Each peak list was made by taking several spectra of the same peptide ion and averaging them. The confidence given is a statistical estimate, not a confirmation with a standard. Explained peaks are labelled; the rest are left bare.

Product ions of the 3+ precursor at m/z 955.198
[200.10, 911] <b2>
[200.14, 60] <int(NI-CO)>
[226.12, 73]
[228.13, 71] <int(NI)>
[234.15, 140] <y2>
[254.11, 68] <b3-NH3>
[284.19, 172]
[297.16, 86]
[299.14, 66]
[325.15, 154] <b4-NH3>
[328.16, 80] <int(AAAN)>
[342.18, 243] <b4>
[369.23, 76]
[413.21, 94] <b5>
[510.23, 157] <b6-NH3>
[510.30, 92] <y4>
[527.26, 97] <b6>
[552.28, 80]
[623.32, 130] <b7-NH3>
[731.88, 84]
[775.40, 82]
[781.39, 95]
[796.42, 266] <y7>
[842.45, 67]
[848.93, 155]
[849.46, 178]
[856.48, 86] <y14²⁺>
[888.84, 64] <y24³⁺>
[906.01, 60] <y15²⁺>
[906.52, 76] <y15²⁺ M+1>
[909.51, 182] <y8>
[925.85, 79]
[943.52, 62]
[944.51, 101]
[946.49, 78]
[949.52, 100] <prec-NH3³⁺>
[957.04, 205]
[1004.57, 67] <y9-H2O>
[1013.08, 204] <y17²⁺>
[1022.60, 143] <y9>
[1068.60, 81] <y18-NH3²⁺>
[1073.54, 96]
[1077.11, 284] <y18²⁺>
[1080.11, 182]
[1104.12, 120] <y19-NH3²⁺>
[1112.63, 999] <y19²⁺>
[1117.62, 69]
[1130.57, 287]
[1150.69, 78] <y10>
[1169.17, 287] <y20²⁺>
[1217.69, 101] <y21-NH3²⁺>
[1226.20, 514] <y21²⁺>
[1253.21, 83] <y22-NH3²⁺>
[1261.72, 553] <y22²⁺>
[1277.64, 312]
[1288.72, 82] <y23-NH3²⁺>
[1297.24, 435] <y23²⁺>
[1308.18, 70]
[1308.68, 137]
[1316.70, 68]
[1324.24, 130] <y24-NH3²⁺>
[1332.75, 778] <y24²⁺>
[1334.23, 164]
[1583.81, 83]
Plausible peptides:
1. AQAAANIAQLTVNRYQKLLGTQYISK - near certain
Chemical formula: C127H211N37O38
Calculated monoisotopic mass: 2862.5716 Da
Source protein: Multidrug efflux pump subunit AcrA (acrA, P0AE06)
Protein positions: 115-140

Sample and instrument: The sample was sourced from Escherichia coli. Acquired with HCD fragmentation.